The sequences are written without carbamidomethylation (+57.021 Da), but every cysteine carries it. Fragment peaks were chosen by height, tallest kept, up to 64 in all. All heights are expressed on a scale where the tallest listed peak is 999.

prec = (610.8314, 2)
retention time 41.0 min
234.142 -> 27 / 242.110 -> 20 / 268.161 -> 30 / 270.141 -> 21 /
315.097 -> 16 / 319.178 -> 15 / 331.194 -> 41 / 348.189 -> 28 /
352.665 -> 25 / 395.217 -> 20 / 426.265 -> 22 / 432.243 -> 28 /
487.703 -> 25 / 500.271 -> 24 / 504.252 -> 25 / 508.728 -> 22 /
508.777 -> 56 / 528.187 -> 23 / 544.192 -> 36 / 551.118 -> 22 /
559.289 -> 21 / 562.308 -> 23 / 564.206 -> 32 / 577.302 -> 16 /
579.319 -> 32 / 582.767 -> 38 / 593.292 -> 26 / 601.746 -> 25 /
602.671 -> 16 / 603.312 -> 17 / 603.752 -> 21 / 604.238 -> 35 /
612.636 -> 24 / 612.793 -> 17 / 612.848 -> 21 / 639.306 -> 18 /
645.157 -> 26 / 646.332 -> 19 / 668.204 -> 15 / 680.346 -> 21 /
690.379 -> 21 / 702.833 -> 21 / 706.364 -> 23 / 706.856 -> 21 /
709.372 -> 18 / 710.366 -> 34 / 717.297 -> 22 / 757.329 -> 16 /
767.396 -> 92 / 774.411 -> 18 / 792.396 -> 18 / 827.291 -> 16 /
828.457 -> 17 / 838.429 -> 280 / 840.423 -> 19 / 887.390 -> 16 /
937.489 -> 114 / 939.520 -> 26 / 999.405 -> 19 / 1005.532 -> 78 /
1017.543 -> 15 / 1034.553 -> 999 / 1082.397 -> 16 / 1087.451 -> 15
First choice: SVPVASTFTPSK [high, 99%]
PTMs: none; Formula: C55H89N13O18; Monoisotopic mass: 1219.6449 Da; Share of listed intensity explained: 58%; Bonds covered: 8 of 11; Neutral mass: 1219.648 Da
Ions assigned: y(10)+ at 1034.553, y(8)+ at 838.429, y(9)+ at 937.489, y(7)+ at 767.396, y(10)-H2O++ at 508.777, y(3)+ at 331.194, y(5)+ at 579.319, y(4)+ at 432.243, y(2)+ at 234.142, int PVASTF at 603.312, y(10)-NH3+ at 1017.543

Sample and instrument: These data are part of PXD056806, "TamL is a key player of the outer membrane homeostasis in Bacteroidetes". Organism: Flavobacterium johnsoniae. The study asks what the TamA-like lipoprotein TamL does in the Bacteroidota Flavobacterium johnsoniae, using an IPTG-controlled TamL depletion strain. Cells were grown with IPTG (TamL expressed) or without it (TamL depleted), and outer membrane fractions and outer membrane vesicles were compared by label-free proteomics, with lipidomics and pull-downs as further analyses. The protease used was trypsin. Run on timsTOF Pro.